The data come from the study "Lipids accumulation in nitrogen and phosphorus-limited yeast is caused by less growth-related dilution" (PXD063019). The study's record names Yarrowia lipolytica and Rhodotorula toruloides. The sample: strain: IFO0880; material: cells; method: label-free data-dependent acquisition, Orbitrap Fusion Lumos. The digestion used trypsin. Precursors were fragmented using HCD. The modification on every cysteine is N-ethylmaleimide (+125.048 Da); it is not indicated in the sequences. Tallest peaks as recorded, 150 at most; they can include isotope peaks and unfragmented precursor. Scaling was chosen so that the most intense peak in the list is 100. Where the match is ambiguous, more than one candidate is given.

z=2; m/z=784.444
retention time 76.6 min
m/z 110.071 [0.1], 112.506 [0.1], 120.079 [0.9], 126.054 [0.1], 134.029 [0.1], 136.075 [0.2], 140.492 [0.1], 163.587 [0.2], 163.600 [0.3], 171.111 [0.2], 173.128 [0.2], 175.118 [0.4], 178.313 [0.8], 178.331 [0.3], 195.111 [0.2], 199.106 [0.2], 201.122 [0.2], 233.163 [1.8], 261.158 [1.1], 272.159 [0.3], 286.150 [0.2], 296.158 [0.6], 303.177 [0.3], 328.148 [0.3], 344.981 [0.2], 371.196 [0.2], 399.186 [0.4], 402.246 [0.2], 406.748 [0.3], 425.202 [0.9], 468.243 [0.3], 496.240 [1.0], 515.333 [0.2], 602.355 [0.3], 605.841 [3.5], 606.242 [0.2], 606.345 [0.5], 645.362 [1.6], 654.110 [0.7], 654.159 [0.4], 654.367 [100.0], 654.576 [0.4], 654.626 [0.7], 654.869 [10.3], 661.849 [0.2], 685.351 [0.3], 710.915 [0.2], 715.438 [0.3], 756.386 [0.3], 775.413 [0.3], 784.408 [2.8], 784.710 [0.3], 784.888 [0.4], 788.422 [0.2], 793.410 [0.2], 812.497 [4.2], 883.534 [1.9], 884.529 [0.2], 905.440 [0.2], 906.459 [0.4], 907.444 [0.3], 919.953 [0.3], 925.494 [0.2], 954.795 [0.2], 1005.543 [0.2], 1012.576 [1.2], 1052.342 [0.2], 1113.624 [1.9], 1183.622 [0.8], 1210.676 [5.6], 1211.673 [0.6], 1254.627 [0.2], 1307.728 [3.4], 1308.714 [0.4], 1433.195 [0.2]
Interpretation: FLPPTEAPLSLVQR
Est. probability: 90%
Theoretical neutral mass: 1566.8770 Da | Bond coverage: 13 of 13 | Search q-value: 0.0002 | Protein: Uncharacterized protein (FGENESH: predicted gene_6.138, A0A0K3CFR7) | Location: 107-120 | Precursor neutral mass: 1566.873 Da | Order not shown by the fragments: none
Explained peaks: imm(F) 120.079; internal PT-CO 171.111; internal LS-CO 173.128; y1 175.118; internal PP 195.111; internal PT 199.106; internal LS 201.122; a2 233.163; b2 261.158; y2-NH3 286.150; internal PPT 296.158; y2 303.177; internal PTE 328.148; internal PTEA 399.186; y3 402.246; y7++ 406.748; internal PPTE 425.202; internal PPTEA 496.240; y4 515.333; y5 602.355; y11++ 605.841; y11++ isotope 606.345; y12-H2O++ 645.362; y12++ 654.367; y12++ isotope 654.869; b6 685.351; y13++ 710.915; y6 715.438; b7 756.386; y7 812.497; y8 883.534; y8 isotope 884.529; y9 1012.576; y10 1113.624; y11 1210.676; y11 isotope 1211.673; y12 1307.728